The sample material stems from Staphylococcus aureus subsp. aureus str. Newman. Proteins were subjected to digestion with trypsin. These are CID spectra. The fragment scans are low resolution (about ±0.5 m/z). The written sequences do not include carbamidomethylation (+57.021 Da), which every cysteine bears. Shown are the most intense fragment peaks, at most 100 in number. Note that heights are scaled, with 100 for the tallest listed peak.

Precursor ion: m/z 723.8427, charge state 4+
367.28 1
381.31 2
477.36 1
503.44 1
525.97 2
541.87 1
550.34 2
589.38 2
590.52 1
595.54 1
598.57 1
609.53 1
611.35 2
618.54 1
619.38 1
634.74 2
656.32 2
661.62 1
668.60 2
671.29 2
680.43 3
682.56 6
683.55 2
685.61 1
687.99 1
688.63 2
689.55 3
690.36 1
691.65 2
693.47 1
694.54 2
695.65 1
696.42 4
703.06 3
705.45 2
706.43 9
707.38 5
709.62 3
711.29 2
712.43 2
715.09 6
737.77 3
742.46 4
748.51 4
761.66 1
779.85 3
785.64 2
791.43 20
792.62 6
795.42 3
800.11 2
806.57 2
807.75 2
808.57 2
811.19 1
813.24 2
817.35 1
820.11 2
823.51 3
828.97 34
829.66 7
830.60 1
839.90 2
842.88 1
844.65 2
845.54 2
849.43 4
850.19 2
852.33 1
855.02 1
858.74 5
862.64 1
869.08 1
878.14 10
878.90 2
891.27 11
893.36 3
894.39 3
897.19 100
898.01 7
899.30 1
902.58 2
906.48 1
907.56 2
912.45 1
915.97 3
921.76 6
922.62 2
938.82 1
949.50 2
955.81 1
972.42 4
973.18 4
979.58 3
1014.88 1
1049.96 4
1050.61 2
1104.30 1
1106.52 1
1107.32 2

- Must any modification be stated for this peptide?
  Nope.

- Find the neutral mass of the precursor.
  Multiplying (m/z − 1.00728) by 4 gives a neutral mass of 2891.342 Da.

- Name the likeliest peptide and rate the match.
  GFGFIEREDGSDVFVHFSAIAEDGYK
Reliability: secure, 99%

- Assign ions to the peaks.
  611.35 y5; 791.43 y21+++; 795.42 y7; 878.14 y23+++; 897.19 b16++

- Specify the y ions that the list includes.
  y5, y7, y21 and y23.

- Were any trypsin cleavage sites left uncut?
  Yes: after R7 (1 in all).

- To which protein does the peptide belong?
  Cold shock protein CspA (cspC, A0A0H3K7M2), residues 14 to 39.

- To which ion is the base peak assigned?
  The signal at m/z 897.19 is annotated b16++: the first 16 residues (GFGFIEREDGSDVFVH), charge 2+.